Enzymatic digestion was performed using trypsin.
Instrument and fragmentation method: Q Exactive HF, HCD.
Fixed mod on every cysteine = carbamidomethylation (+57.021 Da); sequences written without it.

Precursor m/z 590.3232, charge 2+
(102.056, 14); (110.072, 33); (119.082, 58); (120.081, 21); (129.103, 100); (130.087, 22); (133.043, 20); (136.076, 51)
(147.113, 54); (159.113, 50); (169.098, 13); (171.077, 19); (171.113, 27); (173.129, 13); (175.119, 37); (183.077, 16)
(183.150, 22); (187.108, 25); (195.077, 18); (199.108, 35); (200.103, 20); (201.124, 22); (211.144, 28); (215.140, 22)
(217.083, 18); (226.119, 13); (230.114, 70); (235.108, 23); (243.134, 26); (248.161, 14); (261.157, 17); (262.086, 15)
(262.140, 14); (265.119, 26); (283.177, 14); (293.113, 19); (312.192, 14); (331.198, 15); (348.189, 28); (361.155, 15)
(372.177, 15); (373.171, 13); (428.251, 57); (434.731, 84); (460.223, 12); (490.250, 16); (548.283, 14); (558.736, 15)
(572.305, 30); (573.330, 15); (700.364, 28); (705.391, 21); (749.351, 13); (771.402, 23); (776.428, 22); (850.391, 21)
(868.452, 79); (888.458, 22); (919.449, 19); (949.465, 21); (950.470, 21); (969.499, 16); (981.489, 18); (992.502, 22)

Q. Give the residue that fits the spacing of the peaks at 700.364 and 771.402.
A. The two peaks differ by 71.038; this matches alanine (A), residue mass 71.037.

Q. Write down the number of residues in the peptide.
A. Residue count: 12.

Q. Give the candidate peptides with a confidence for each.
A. IPTPAGTNPPSK
Reliability: 0.99

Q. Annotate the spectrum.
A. {"147.113": "y1 +K", "331.198": "y3 +PS", "428.251": "y4 +P", "700.364": "y7 +GTN", "771.402": "y8 +A", "868.452": "y9 +P", "434.731": "y9++", "969.499": "y10 +T", "211.144": "b2 +IP", "312.192": "b3 +T", "129.103": "y1-H2O", "130.087": "y1-NH3", "183.150": "a2", "226.119": "internal PAG", "230.114": "internal AGT"}

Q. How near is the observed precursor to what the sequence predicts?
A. The expected m/z is 590.3220, making the error +2.0 ppm.

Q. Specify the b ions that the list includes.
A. b2 and b3.

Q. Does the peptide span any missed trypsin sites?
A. Missed sites: 0.

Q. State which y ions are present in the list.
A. y1, y3, y4, y7, y8, y9 and y10.